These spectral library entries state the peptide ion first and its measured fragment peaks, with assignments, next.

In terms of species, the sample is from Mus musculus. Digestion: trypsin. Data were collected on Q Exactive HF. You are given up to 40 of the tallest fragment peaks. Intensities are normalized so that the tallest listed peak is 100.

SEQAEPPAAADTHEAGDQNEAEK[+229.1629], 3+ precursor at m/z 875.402
* 155.082 -> 27.0,
* 169.097 -> 25.8 = int PA,
* 171.076 -> 17.8,
* 172.108 -> 20.1 = int QA-CO,
* 182.092 -> 22.0,
* 183.077 -> 33.8 = int AE-H2O,
* 189.087 -> 66.4 = a2,
* 199.071 -> 35.4 = b2-H2O,
* 200.103 -> 37.0 = int QA,
* 201.087 -> 19.4 = int AE,
* 211.829 -> 20.3,
* 217.082 -> 85.0 = b2,
* 230.170 -> 81.4 = cleaved tag,
* 239.114 -> 26.0 = int TH,
* 240.098 -> 24.9 = int EQ-H2O,
* 240.134 -> 29.4 = int PAA,
* 258.108 -> 17.1 = int EQ,
* 266.150 -> 32.7 = int PPA,
* 311.135 -> 31.6 = int EQA-H2O,
* 312.119 -> 23.0,
* 327.130 -> 23.3 = b3-H2O,
* 329.145 -> 35.2 = int EQA,
* 337.187 -> 31.8 = int PPAA,
* 345.140 -> 76.5 = b3,
* 376.275 -> 100.0 = y1,
* 398.167 -> 17.7 = b4-H2O,
* 408.224 -> 20.3 = int PPAAA,
* 416.177 -> 38.0 = b4,
* 426.198 -> 26.0 = int QAEP,
* 505.318 -> 46.6 = y2,
* 523.251 -> 51.6 = y7-NH3^2+,
* 567.842 -> 16.3,
* 576.355 -> 69.7 = y3,
* 705.397 -> 26.3 = y4,
* 819.441 -> 25.9 = y5,
* 930.471 -> 18.7 = y6-NH3,
* 947.499 -> 29.1 = y6,
* 1119.547 -> 30.7 = y8,
* 1190.584 -> 44.5 = y9,
* 1319.626 -> 22.6 = y10
Estimated probability: 0.99

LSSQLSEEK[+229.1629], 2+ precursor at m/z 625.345
* 157.061 -> 6.8 = int SS-H2O,
* 159.092 -> 9.4,
* 173.129 -> 24.8 = a2,
* 173.150 -> 5.1,
* 175.071 -> 6.0 = int SS,
* 175.119 -> 6.9,
* 176.160 -> 5.9,
* 181.061 -> 7.9,
* 183.113 -> 10.2 = b2-H2O,
* 188.160 -> 8.0,
* 197.128 -> 7.8,
* 198.088 -> 9.1 = int SQ-H2O,
* 199.072 -> 9.8,
* 201.123 -> 31.5 = b2,
* 211.344 -> 15.5,
* 211.350 -> 8.4,
* 216.098 -> 37.2 = int SQ,
* 225.123 -> 5.4,
* 230.170 -> 100.0 = cleaved tag,
* 270.145 -> 9.3 = b3-H2O,
* 285.119 -> 7.6 = int SSQ-H2O,
* 287.171 -> 7.7,
* 301.208 -> 5.9,
* 303.130 -> 8.6 = int SSQ,
* 305.182 -> 6.7,
* 312.155 -> 5.4,
* 313.243 -> 5.4,
* 329.181 -> 5.5 = int SQL,
* 376.276 -> 72.3 = y1,
* 402.255 -> 7.3,
* 487.307 -> 9.1 = y2-H2O,
* 504.334 -> 5.5,
* 505.318 -> 44.7 = y2,
* 605.382 -> 5.8,
* 616.350 -> 8.4 = y3-H2O,
* 634.362 -> 21.9 = y3,
* 703.381 -> 5.2 = y4-H2O,
* 721.393 -> 65.8 = y4,
* 745.392 -> 5.9,
* 834.477 -> 18.2 = y5
Estimated probability: 0.99